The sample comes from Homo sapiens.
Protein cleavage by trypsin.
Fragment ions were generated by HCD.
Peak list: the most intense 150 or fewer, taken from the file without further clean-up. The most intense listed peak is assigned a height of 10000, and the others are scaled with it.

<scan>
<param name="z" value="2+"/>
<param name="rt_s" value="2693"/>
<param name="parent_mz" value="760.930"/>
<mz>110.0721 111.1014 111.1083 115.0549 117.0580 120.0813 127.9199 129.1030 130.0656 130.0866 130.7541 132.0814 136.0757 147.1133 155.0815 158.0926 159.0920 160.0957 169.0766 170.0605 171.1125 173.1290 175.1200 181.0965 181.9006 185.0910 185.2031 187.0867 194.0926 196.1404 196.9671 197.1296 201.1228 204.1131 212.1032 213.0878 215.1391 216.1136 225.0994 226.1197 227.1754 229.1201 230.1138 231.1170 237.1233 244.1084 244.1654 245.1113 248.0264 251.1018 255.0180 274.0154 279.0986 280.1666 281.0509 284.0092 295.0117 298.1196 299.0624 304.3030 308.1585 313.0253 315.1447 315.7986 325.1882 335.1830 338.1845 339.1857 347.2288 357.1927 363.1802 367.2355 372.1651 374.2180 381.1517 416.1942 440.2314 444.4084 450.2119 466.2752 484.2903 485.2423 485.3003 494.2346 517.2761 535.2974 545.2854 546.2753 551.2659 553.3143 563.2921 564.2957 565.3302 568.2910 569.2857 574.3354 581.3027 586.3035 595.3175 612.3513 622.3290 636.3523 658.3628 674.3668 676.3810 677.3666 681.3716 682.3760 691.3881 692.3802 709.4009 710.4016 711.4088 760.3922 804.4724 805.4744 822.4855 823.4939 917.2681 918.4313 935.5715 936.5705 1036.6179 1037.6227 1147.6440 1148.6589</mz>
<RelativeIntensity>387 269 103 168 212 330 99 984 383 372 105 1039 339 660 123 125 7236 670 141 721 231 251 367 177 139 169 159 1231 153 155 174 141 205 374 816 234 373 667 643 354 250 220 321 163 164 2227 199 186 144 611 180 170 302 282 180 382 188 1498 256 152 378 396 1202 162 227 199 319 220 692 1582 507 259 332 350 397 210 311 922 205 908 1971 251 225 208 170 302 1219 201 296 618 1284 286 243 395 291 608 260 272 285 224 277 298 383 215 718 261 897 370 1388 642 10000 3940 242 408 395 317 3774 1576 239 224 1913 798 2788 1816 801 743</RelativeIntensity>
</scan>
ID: LGWQTILPQHSLK
Est. probability: 90%
Molecular formula: C71H113N19O18
Theoretical neutral mass: 1519.8511 Da
Explained intensity: 71%
Bonds covered: 10 of 12
Order not shown by the fragments: L1-G2, S11-L12
Matched peaks: [(110.0721, "imm H"), (129.1030, "y1-H2O"), (130.0866, "y1-NH3"), (147.1133, "y1"), (159.0920, "imm W"), (160.0957, "imm W 13C"), (171.1125, "b2"), (173.1290, "int(SL-CO)"), (197.1296, "int(TI-H2O)"), (201.1228, "int(SL)"), (212.1032, "int(QT-H2O)"), (215.1391, "int(TI)"), (216.1136, "int(GW-CO)"), (225.0994, "int(HS)"), (226.1197, "int(PQ)"), (227.1754, "int(IL)"), (230.1138, "int(QT)"), (244.1084, "int(GW)"), (245.1113, "int(GW) 13C"), (315.1447, "int(WQ)"), (338.1845, "int(HSL)"), (347.2288, "y3"), (357.1927, "b3"), (363.1802, "int(PQH)"), (372.1651, "int(GWQ)"), (416.1942, "int(WQT)"), (450.2119, "int(PQHS)"), (466.2752, "y4-H2O"), (484.2903, "y4"), (563.2921, "int(PQHSL)"), (564.2957, "int(PQHSL) 13C"), (568.2910, "b5-H2O"), (574.3354, "y10-NH3++"), (586.3035, "b5"), (595.3175, "y5-NH3"), (612.3513, "y5"), (622.3290, "b11-H2O++"), (681.3716, "b6-H2O"), (682.3760, "b6-H2O 13C"), (691.3881, "y6-H2O"), (692.3802, "y6-NH3"), (709.4009, "y6"), (710.4016, "y6 13C"), (711.4088, "y6 13C2"), (804.4724, "y7-H2O"), (805.4744, "y7-H2O 13C"), (822.4855, "y7"), (823.4939, "y7 13C"), (935.5715, "y8"), (936.5705, "y8 13C"), (1036.6179, "y9"), (1037.6227, "y9 13C"), (1147.6440, "y10-NH3")]